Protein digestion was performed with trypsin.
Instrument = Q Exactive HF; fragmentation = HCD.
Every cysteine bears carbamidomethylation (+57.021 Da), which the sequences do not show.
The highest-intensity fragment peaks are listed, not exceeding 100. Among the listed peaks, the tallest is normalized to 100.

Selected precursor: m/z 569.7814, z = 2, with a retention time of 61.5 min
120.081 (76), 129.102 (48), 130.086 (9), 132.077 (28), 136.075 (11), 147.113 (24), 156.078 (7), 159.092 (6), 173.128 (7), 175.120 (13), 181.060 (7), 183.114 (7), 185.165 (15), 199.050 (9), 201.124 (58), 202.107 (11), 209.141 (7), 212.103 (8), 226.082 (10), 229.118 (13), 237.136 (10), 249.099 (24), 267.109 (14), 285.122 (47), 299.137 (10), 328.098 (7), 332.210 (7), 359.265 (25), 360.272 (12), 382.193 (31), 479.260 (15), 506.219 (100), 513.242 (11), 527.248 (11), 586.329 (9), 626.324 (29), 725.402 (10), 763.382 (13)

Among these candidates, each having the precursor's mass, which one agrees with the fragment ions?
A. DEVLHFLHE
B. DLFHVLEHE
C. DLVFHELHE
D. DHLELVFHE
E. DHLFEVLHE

Answer: B
b and y ions matched: 1 for A, 8 for B, 3 for C, 1 for D and 3 for E.

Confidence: near certain
Peaks accounted for: 120.081: immonium F, 201.124: a2, 209.141: int(HV-CO), 229.118: b2, 237.136: int(HV), 267.109: y2-H2O, 285.122: y2, 382.193: y6^2+, 513.242: b4, 527.248: y4, 626.324: y5, 725.402: b6, 763.382: y6